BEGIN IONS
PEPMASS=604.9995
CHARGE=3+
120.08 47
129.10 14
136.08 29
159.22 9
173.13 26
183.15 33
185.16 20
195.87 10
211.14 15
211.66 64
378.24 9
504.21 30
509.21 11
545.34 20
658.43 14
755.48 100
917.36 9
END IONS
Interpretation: VIDNPYQDIPLASVLR
Confidence: 60%
Measured neutral mass: 1811.977 Da
What each peak is: {"y(7)": 755.48, "internal IP-CO": 183.15, "internal PYQD": 504.21, "imm. Y": 136.08, "a(2)": 185.16, "y(5)": 545.34, "internal IP": 211.14, "y(6)": 658.43, "y(7)²⁺": 378.24}

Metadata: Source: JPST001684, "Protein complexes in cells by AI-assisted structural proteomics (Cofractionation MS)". The sample is from Bacillus subtilis subsp. subtilis str. 168. The sample: strain: 168. Digested with trypsin. The spectra were recorded on Q Exactive.